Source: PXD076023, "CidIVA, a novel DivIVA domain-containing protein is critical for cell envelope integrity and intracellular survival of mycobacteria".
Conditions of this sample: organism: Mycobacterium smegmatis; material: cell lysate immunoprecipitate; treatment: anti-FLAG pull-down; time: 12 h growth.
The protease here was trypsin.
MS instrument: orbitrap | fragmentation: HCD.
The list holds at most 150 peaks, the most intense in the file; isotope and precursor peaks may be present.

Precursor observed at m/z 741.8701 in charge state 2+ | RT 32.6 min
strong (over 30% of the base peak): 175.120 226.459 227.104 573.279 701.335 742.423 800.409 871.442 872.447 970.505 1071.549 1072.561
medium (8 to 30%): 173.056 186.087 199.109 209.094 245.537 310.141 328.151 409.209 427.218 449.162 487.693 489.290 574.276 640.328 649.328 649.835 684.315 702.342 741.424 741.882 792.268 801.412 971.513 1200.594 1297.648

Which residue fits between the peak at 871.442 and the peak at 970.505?
Observed difference: 99.063. Matching residue: valine (V). Residue mass: 99.068.

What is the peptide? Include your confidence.
ANPETVAVQPWDR 99%

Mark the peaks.
175.120 y1
186.087 b2
199.109 int. PE-CO
209.094 int. PE-H2O
227.104 int. PE
310.141 int. PET-H2O
328.151 int. PET
427.218 y7-H2O^2
573.279 y4
640.328 y11-H2O^2
649.328 y11^2
649.835 y11^2 isotope
684.315 y5-NH3
701.335 y5
702.342 y5 isotope
800.409 y6
801.412 y6 isotope
871.442 y7
872.447 y7 isotope
970.505 y8
971.513 y8 isotope
1071.549 y9
1072.561 y9 isotope
1200.594 y10
1297.648 y11

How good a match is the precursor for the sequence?
With a calculated m/z of 741.8704, the error comes to -0.4 ppm.

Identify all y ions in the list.
y1, y4, y5, y6, y7, y8, y9, y10 and y11.

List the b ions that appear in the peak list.
b2.